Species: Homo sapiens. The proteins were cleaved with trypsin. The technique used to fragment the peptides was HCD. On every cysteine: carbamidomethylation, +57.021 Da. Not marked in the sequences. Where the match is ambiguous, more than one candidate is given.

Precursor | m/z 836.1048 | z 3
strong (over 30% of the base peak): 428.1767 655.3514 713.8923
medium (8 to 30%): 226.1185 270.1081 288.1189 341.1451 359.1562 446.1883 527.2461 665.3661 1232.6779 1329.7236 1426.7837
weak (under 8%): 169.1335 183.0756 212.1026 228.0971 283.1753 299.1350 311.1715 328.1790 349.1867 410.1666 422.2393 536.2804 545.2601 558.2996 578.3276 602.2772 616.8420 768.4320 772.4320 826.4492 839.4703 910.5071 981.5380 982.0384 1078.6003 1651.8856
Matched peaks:
183.08	b2-H2O
212.10	int(GGP)
226.12	int(PQ)
270.11	b3-H2O
288.12	b3
311.17	int(VGGP)
328.18	y7²⁺
341.15	b4-H2O
349.19	int(PPPG)
359.16	b4
422.24	int(PVPQ)
428.18	b5-H2O
446.19	b5
527.25	b6-H2O
545.26	b6
558.30	y6
602.28	b7
616.84	y14²⁺
655.35	y7
665.37	y15²⁺
713.89	y16²⁺
768.43	y8
826.45	y18²⁺
839.47	y9
910.51	y10
981.54	y11
1078.60	y12
1232.68	y14
1329.72	y15
1426.78	y16
1651.89	y18
Ranking: {"[Acetyl]-SASASVGGPVPQPPPGPAAALPPGSAAR": "99%"}
Explained intensity: 92% | Species: Homo sapiens | Neutral mass: 2505.293 Da